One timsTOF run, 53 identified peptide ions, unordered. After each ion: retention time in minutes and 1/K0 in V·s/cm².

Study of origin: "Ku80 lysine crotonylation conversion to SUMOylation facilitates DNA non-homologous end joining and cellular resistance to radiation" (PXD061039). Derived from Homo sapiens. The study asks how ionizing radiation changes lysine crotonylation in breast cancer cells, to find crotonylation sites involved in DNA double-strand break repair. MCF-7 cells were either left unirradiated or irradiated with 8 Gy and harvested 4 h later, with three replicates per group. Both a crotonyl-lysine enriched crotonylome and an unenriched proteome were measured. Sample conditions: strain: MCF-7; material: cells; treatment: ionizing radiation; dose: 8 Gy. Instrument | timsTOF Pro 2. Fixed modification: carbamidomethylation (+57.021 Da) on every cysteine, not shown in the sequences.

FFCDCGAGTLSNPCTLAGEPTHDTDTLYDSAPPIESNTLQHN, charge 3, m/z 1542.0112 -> 1/K0 1.179, RT 62.9 min
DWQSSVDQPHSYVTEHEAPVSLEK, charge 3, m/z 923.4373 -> 1/K0 1.006, RT 37.6 min
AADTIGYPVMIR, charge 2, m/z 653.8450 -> 1/K0 0.982, RT 43.3 min
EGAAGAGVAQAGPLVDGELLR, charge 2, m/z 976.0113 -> 1/K0 1.166, RT 54.8 min
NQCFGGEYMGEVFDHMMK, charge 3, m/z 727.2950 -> 1/K0 0.987, RT 62.2 min
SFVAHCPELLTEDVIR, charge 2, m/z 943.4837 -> 1/K0 1.169, RT 48.9 min
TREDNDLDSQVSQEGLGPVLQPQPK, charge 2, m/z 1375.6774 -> 1/K0 1.334, RT 41.3 min
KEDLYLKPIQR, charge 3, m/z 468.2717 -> 1/K0 0.796, RT 14.0 min
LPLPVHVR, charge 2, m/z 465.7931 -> 1/K0 0.832, RT 23.4 min
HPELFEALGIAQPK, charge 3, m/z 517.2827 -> 1/K0 0.851, RT 49.9 min
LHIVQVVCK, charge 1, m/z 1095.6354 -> 1/K0 0.861, RT 16.6 min
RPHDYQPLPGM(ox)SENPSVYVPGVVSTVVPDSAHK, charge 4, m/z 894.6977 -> 1/K0 1.073, RT 50.7 min
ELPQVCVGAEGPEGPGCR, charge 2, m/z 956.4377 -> 1/K0 1.124, RT 34.3 min
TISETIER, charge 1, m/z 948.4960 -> 1/K0 1.118, RT 9.1 min
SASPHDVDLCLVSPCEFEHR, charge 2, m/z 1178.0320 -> 1/K0 1.238, RT 42.7 min
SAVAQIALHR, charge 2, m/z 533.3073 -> 1/K0 0.878, RT 12.6 min
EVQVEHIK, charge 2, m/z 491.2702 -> 1/K0 0.825, RT 5.8 min
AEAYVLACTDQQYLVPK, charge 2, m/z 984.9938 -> 1/K0 1.206, RT 49.8 min
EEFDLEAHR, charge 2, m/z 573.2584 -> 1/K0 0.895, RT 14.1 min
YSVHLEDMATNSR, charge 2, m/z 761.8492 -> 1/K0 1.020, RT 22.1 min
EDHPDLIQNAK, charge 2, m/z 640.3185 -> 1/K0 0.956, RT 8.9 min
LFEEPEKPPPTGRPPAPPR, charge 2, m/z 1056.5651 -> 1/K0 1.204, RT 20.6 min
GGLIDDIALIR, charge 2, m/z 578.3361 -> 1/K0 0.912, RT 66.0 min
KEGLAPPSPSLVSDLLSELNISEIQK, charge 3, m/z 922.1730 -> 1/K0 1.005, RT 84.9 min
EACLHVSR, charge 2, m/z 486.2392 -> 1/K0 0.835, RT 2.8 min
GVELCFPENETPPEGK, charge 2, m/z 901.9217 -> 1/K0 1.098, RT 41.2 min
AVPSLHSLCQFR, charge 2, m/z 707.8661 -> 1/K0 0.985, RT 32.6 min
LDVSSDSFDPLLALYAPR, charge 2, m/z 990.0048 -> 1/K0 1.164, RT 82.5 min
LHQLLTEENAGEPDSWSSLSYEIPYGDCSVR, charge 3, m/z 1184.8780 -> 1/K0 1.113, RT 65.7 min
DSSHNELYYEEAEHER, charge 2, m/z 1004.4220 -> 1/K0 1.146, RT 12.1 min
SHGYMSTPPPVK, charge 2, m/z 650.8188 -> 1/K0 0.934, RT 8.9 min
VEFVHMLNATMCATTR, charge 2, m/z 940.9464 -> 1/K0 1.157, RT 48.7 min
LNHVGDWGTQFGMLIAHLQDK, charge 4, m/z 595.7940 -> 1/K0 0.896, RT 72.5 min
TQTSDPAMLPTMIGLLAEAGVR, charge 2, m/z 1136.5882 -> 1/K0 1.297, RT 86.3 min
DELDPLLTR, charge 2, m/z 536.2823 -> 1/K0 0.869, RT 42.7 min
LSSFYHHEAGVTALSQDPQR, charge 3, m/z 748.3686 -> 1/K0 0.919, RT 21.6 min
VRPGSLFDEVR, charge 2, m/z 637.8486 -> 1/K0 0.962, RT 26.9 min
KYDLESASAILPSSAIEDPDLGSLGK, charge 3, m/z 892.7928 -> 1/K0 1.010, RT 67.7 min
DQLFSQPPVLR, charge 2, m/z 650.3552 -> 1/K0 0.943, RT 47.7 min
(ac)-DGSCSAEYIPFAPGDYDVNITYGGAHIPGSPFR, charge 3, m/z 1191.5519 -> 1/K0 1.094, RT 79.0 min
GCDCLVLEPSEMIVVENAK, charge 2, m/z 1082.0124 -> 1/K0 1.215, RT 65.2 min
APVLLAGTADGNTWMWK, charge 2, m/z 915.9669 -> 1/K0 1.153, RT 66.6 min
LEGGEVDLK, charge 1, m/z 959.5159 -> 1/K0 1.165, RT 13.6 min
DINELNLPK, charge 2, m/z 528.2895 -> 1/K0 0.871, RT 34.1 min
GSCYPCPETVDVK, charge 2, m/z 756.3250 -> 1/K0 1.026, RT 21.9 min
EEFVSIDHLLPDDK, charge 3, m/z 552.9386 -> 1/K0 0.791, RT 55.2 min
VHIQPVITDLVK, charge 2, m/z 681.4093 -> 1/K0 1.025, RT 41.6 min
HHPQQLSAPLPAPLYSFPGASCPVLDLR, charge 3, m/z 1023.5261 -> 1/K0 1.056, RT 71.5 min
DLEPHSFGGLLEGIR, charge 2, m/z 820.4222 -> 1/K0 1.101, RT 60.1 min
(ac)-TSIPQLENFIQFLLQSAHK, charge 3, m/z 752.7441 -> 1/K0 0.879, RT 85.1 min
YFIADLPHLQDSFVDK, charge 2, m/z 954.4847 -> 1/K0 1.174, RT 65.0 min
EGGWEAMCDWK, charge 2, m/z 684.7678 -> 1/K0 0.951, RT 41.5 min
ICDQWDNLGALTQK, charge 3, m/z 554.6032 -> 1/K0 0.835, RT 48.2 min